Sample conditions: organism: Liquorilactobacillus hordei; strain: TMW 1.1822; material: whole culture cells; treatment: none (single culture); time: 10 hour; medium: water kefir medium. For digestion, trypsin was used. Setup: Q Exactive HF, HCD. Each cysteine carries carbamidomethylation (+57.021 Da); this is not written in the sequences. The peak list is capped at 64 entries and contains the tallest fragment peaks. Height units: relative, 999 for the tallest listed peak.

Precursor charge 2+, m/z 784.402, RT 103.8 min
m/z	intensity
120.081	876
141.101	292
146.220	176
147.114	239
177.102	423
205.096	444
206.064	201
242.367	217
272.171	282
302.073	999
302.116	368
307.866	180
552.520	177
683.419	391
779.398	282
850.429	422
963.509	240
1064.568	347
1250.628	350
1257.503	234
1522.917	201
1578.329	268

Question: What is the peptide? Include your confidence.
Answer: GFIGETLAAN(deam)GFEIK, 90%

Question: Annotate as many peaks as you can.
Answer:
- imm F, 120.081
- y1, 147.114
- a2, 177.102
- b2, 205.096
- y7, 779.398
- y8, 850.429
- y9, 963.509
- y10, 1064.568
- y12, 1250.628

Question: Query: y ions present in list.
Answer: y1, y7, y8, y9, y10 and y12.

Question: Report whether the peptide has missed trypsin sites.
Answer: No, none.